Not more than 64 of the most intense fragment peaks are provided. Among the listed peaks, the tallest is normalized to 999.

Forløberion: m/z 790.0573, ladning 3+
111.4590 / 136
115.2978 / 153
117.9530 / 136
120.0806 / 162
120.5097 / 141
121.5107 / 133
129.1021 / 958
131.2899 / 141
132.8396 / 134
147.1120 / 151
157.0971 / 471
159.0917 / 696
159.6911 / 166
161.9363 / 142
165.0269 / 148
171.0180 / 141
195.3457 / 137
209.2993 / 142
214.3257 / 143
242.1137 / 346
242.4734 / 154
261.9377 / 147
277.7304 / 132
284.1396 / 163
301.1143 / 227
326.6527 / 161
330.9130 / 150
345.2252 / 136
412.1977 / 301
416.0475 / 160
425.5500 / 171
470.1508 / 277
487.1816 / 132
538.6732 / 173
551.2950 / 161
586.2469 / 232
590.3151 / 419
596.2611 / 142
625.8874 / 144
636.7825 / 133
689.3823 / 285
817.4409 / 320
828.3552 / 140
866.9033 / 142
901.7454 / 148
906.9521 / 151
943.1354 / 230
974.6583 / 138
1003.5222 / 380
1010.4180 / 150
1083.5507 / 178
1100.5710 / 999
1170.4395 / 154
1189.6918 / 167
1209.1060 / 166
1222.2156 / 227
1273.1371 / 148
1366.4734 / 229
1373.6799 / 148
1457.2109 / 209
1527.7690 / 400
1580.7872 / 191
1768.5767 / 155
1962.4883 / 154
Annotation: {"y1 +K": 147.1120, "y5": 590.3151, "y6 +V": 689.3823, "y7 +Q": 817.4409, "y8 +W": 1003.5222, "y9 +P": 1100.5710, "y11 +SW": 1373.6799, "y13 +PG": 1527.7690, "y16++ +DAV": 906.9521, "b1 +[Carbamyl]-I": 157.0971, "y9-NH3": 1083.5507, "a1": 129.1021, "int(PGS)": 242.1137, "int(NGE)": 301.1143, "int(PWQ)": 412.1977, "imm W": 159.0917}
Peptide matches:
1. [Carbamyl]-IVNGEDAVPGSWPWQVSLQDK | very strong, 99%
Modifications: carbamylation on the N-terminus; Explained intensity: 46%; Precursor neutral mass: 2367.150 Da; Order not shown by the fragments: V2-E5, D6-V8, P9-G10, S11-W12, S17-D20

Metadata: Material from Homo sapiens was analysed. The sample: clinical group: histologically normal; time: adult; material: pancreas; extract: basic reversed-phase peptide fractionation; method: basic reversed-phase fractionation, LTQ Orbitrap Elite; fraction: 23. The proteins underwent trypsin digestion. For these spectra the fragmentation method was HCD.